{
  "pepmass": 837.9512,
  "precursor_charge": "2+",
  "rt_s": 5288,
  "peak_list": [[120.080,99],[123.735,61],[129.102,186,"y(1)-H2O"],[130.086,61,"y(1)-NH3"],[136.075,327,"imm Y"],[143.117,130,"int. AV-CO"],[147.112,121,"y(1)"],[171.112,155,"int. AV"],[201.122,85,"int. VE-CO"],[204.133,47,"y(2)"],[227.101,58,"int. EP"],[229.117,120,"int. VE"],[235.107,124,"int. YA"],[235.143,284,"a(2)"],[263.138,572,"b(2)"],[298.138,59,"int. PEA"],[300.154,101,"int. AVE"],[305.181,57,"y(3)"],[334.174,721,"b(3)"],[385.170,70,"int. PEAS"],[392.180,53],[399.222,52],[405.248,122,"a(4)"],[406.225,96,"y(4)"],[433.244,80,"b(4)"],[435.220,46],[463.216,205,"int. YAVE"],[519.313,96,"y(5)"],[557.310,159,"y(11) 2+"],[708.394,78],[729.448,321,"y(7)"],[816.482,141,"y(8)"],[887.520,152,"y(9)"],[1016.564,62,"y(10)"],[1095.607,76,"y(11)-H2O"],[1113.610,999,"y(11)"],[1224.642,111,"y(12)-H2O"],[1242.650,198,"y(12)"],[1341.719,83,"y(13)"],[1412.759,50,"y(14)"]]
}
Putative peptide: VYAVEPEASPLLTTGK [0.99]
Molecular formula: C76H123N17O25
Explained intensity: 94%
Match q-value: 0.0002

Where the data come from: Experimental condition: organism: Homo sapiens; material: dental calculus (archaeological). Digestion protease: trypsin. The fragmentation method was HCD, and the measurements were made on Q Exactive Plus.